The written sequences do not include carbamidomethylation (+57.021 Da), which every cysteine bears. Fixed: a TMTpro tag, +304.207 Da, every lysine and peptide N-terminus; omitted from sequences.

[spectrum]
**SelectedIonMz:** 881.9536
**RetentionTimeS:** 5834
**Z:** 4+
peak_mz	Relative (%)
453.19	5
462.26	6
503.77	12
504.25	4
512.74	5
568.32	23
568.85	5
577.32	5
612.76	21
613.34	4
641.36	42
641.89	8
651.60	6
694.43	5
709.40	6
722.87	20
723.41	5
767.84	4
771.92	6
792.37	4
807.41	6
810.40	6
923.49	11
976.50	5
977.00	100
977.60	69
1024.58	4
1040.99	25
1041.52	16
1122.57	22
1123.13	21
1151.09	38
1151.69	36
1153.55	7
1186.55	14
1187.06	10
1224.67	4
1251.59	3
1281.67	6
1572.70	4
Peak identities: 771.92 [y9(2+)] | 807.41 [y10(2+) +A] | 977.00 [y13(2+) +PEI] | 1040.99 [y14(2+) +Q] | 694.43 [y14(3+)] | 1122.57 [y15(2+) +Y] | 1151.09 [y16(2+) +G] | 767.84 [y16(3+)] | 1186.55 [y17(2+) +A] | 1251.59 [y18(2+) +E] | 709.40 [b4] | 810.40 [b5 +T] | 923.49 [b6 +L] | 462.26 [b6(2+)] | 1024.58 [b7 +T] | 512.74 [b7(2+)] | 1153.55 [b8 +E] | 577.32 [b8(2+)] | 1224.67 [b9 +A] | 612.76 [b9(2+)] | 1281.67 [b10 +G] | 641.36 [b10(2+)] | 722.87 [b11(2+) +Y] | 1572.70 [b12 +Q] | 792.37 [b5-H2O]
Call: AGFETLTEAGYQPEIAYFECLHELK 90%
Theoretical neutral mass: 3523.7831 Da
Intensity explained: 62%
Backbone bonds with an ion: 11 of 24
Protein: Ketol-acid reductoisomerase (NADP(+)) (ilvC, A0A291QG73)
Protein positions: 209-233
Organism: Streptomyces formicae
Observed mass: 3523.785 Da

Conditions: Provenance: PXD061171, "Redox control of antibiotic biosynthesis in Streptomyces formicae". Sample organism: Streptomyces formicae. Conditions of this sample: material: whole-cell biomass; medium: SFM agar; time: 5 days growth. Digestion was done with trypsin. Recorded with CID fragmentation (instrument: Orbitrap Eclipse). Fragment masses are of low resolution, good to about 0.5 m/z.